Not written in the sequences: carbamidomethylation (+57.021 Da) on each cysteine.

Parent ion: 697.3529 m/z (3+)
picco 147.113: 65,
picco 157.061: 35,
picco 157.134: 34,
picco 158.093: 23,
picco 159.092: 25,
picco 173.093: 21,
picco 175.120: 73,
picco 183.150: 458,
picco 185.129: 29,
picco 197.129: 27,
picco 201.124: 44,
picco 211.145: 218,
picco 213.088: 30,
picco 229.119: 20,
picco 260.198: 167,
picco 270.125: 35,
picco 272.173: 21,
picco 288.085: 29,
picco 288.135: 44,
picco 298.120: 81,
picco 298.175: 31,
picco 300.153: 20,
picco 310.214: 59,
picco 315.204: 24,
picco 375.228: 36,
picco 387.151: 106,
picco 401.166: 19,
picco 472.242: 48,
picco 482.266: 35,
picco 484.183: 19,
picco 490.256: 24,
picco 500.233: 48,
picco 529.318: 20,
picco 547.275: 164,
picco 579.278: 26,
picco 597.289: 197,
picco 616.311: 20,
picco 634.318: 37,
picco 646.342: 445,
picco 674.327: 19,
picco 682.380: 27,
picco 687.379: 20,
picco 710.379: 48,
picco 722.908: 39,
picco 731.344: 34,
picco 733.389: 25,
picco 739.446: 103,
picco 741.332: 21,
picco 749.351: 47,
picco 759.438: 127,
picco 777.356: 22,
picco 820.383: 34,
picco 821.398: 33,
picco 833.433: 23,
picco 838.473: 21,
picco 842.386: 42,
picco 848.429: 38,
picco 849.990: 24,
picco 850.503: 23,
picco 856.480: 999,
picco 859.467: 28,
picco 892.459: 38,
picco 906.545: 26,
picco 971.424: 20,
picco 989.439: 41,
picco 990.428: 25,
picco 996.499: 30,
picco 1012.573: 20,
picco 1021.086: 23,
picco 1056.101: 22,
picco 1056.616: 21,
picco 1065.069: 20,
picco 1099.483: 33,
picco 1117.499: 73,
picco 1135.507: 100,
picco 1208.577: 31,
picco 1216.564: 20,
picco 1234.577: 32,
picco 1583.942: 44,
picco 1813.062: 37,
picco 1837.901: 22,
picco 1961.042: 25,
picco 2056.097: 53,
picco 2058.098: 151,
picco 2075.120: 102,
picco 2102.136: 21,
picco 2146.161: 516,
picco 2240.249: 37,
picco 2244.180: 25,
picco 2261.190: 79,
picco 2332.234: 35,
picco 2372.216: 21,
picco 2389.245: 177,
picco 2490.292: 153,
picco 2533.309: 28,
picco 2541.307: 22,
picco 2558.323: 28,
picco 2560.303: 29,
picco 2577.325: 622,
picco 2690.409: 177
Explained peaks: 147.113 -> y1; 159.092 -> W immonium; 260.198 -> y2; 288.085 -> int GDD; 288.135 -> a2; 298.120 -> b2-H2O; 310.214 -> int VPI; 375.228 -> y3; 387.151 -> int VGDD; 401.166 -> int GDDI; 472.242 -> y4-H2O; 484.183 -> b4-H2O; 490.256 -> y4; 547.275 -> y5; 597.289 -> int PIVGDD; 646.342 -> y6; 777.356 -> b6; 838.473 -> y8-H2O; 856.480 -> y8; 989.439 -> b8-H2O; 990.428 -> b8-NH3; 1012.573 -> y10; 1117.499 -> b10-H2O; 1135.507 -> b10; 1216.564 -> b11-H2O; 1234.577 -> b11
Interpretation: EWADKFTEAGVPIVGDDIK (high, 99%)
PTMs: none | Precursor error: +0.0 ppm | Intensity explained: 38% | Cleavages seen: 10 of 18 | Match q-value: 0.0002 | Protein match: Inositol-3-phosphate synthase (ino1, A0ABY3Z214) | Protein positions: 169-187 | Precursor neutral mass: 2089.037 Da

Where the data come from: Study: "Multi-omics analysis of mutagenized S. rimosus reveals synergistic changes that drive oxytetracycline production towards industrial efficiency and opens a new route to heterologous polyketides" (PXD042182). The sample originates from Streptomyces rimosus subsp. rimosus. Cleavage enzyme: trypsin. The measurements were made on Q Exactive HF. Fragments with a clear isotope pattern were recalculated as singly charged ions.